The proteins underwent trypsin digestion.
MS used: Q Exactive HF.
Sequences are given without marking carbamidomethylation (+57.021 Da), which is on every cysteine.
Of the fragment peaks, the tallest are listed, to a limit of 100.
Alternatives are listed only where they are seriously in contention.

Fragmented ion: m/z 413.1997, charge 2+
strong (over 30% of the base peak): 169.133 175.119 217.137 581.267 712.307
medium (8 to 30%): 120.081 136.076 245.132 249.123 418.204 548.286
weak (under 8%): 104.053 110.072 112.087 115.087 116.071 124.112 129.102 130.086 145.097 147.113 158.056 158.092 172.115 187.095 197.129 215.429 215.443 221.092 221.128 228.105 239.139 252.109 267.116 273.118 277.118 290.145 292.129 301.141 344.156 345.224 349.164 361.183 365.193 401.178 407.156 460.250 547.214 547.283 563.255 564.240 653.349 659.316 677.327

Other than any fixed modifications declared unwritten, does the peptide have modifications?
Modifications to report: none.

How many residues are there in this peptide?
7 residues in total.

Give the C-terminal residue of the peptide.
The residue is arginine (R).

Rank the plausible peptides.
  IMYGADR, almost certain, 99%

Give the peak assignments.
104.053,imm M
112.087,imm R-NH3
136.076,imm Y
158.092,y1-NH3
175.119,y1
217.137,a2
221.092,YG internal
245.132,b2
273.118,y2-NH3
290.145,y2
292.129,YGA internal
344.156,y3-NH3
361.183,y3
401.178,y4-NH3
407.156,YGAD internal
418.204,y4
563.255,y5-H2O
564.240,y5-NH3
581.267,y5
712.307,y6

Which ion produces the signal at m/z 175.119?
Identity of m/z 175.119: y1 - the last residue (R), charge 1+.